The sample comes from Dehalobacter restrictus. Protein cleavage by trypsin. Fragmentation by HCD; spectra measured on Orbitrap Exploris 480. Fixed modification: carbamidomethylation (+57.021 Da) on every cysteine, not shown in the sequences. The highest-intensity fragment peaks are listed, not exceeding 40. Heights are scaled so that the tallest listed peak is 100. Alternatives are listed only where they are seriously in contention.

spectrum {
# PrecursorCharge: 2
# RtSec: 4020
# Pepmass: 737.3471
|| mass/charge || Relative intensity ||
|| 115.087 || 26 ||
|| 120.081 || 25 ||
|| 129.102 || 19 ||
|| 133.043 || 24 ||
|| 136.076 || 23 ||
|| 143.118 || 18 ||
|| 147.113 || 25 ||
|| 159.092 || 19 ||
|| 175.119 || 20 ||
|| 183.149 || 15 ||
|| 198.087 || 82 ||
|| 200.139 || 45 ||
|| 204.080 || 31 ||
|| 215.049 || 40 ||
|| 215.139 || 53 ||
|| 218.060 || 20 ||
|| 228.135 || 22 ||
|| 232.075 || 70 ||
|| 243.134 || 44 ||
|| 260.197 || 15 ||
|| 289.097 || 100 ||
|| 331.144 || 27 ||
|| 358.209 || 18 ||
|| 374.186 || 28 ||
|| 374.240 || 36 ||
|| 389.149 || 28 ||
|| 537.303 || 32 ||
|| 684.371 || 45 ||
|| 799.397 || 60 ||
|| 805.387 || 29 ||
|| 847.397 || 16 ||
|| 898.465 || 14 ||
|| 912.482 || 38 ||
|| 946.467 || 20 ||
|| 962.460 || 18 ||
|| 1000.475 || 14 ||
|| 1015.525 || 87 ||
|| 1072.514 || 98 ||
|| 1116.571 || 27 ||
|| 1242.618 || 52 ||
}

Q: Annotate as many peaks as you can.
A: y1 147.113, y2 260.197, y3 374.240, y4 537.303, y5 684.371, y6 799.397, y7 912.482, y8 1072.514, y10 1242.618, b2 232.075, b3 289.097, y1-H2O 129.102, a2 204.080, internal NL-CO 200.139, internal CG 218.060, internal NL 228.135, internal CGI 331.144, internal CLD 389.149, Imm-F 120.081, Imm-C(cam) 133.043, Imm-Y 136.076

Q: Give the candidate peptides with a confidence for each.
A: ACGICLDFYNLK
Confidence in the match: firm
Could also be: -

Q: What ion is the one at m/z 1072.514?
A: The peak at m/z 1072.514 is y8: the last 8 residues (CLDFYNLK), charge 1+.

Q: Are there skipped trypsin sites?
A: No missed sites.